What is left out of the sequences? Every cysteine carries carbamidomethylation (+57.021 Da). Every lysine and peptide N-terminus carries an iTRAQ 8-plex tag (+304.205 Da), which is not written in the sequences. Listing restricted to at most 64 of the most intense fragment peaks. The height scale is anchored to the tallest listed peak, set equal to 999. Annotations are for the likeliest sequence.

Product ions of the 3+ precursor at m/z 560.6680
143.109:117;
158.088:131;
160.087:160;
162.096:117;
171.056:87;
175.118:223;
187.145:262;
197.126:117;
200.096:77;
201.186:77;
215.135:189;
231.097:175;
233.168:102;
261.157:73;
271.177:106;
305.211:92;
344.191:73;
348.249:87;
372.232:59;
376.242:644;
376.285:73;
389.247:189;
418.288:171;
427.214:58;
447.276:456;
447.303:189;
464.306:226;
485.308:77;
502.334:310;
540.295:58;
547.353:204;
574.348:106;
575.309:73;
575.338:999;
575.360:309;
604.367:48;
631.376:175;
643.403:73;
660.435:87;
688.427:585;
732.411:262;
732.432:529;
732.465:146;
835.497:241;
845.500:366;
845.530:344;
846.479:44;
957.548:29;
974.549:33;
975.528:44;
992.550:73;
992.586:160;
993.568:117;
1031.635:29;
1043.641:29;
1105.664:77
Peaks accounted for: 175.118 y(1) +R, 389.247 y(3) +TL, 502.334 y(4) +L, 631.376 y(5) +E, 732.432 y(6) +T, 845.500 y(7) +I, 992.586 y(8) +F, 1105.664 y(9) +I, 376.242 b(1) +A, 575.338 b(3) +AQ, 688.427 b(4) +I, 835.497 b(5) +F, 271.177 y(2)-NH3, 485.308 y(4)-NH3, 974.549 y(8)-H2O, 1031.635 b(7)-H2O, 348.249 a(1), 547.353 a(3), 660.435 a(4), 231.097 TE internal, 261.157 IF internal, 305.211 intact tag
Leading candidate: AAQIFITELTLR
Probability: 99%
Close rivals: none
Modifications: only the fixed ones
Theoretical neutral mass: 1678.9925 Da
Mass error: -6.1 ppm
Explained intensity: 55%
Backbone bonds with an ion: 9 of 11
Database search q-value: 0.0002
Measured neutral mass: 1678.982 Da

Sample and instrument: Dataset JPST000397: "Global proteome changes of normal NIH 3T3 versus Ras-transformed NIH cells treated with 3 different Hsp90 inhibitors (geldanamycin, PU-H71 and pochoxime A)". This sample is of Mus musculus origin. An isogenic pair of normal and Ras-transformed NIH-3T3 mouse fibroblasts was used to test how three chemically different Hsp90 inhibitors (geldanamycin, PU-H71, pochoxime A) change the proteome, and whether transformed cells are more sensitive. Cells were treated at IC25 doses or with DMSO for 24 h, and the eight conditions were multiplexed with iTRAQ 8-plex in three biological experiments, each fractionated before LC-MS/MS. Recorded for this sample: material: cultured fibroblast cells; time: 24 h treatment; medium: DMEM with 10% fetal bovine serum; mixed in run: normal NIH-3T3 and Ras-transformed NIH-3T3 cells treated with vehicle (DMSO), geldanamycin, PU-H71 or pochoxime A. Digestion: trypsin. Acquired on TripleTOF 5600.